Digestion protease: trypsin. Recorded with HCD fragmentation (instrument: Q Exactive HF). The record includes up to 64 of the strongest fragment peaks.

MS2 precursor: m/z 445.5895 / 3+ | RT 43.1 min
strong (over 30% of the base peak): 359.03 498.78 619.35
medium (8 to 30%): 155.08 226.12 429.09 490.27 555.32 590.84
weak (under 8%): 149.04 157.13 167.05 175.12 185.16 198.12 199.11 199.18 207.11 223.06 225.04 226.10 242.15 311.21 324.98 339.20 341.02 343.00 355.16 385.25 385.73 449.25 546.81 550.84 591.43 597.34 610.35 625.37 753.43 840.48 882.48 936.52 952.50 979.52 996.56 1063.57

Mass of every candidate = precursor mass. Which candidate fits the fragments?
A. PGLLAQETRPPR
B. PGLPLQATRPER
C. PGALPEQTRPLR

(C)
A count of matched b and y ions gives 4 for A, 4 for B and 11 for C.

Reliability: 0.99
Peak identities: 155.08 is b2; 175.12 is y1; 198.12 is a3; 226.12 is b3; 242.15 is int GAL; 311.21 is a4; 339.20 is b4; 355.16 is int PEQ; 385.25 is y3; 385.73 is y6^2+; 490.27 is y8-NH3^2+; 498.78 is y8^2+; 546.81 is y9-NH3^2+; 555.32 is y9^2+; 590.84 is y10^2+; 610.35 is y11-H2O^2+; 619.35 is y11^2+; 625.37 is y5-NH3; 753.43 is y6-NH3; 882.48 is y7-NH3; 979.52 is y8-NH3; 996.56 is y8